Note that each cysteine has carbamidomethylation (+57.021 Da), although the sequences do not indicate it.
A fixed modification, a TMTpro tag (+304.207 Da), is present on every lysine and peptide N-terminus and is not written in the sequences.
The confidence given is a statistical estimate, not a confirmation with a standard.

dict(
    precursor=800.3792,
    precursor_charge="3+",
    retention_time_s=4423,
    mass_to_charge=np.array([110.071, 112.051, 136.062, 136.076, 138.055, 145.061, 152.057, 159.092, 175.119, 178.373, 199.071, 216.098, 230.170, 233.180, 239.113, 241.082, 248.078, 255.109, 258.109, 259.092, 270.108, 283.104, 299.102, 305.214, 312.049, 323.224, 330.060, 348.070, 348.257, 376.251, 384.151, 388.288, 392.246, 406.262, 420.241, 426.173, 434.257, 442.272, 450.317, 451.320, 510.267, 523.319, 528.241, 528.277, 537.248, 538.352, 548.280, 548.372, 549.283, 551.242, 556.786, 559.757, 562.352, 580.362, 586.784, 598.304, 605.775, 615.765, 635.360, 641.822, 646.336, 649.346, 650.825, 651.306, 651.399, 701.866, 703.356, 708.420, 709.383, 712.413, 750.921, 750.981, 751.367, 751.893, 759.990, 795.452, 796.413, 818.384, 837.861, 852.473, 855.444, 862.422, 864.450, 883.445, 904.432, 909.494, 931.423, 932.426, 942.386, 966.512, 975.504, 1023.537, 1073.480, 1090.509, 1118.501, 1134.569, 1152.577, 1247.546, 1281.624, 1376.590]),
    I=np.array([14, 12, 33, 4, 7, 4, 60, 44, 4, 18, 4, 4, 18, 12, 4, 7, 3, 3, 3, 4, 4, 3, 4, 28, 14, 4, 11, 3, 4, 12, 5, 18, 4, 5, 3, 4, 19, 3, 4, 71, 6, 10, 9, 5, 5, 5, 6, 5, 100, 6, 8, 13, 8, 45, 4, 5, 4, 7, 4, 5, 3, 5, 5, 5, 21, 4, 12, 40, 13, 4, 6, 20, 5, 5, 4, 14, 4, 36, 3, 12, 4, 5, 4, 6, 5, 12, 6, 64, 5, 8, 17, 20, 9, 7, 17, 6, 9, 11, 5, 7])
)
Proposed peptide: EDPGDNWEEGGGGSGAEK
Estimated probability: 99%
Could also be: nothing close
Mods: only the fixed ones | Elemental formula: C88[13C]14H153N23[15N]4O39 | Explained intensity: 55% | Backbone bonds with an ion: 17 of 17 | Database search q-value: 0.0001 | Observed mass: 2398.116 Da
Explained peaks:
549.283,b2
451.320,y1
932.426,b6
580.362,y2
159.092,Imm-W
708.420,y4
818.384,b5
305.214,cleaved tag
651.399,y3
1023.537,y9
434.257,b1
1118.501,b7
795.452,y5
852.473,y6
703.356,b4
909.494,y7
1247.546,b8
1152.577,y10
562.352,y2-H2O
966.512,y8
1090.509,a7
241.082,int EE-H2O
1376.590,b9
1134.569,y10-H2O
406.262,a1
904.432,a6
384.151,int PGDN
1281.624,y11
259.092,int EE
270.108,int DPG
145.061,int GS
216.098,int SGA
646.336,b3
258.109,int GAE

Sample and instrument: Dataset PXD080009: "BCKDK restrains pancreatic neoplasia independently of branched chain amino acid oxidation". Sample origin: Mus musculus. Recorded for this sample: material: pancreas tissue; extract: phosphopeptide enrichment (Fe-NTA). Peptides were produced with trypsin as the protease. For these measurements the instrument was Orbitrap Fusion Lumos and fragmentation was done by HCD.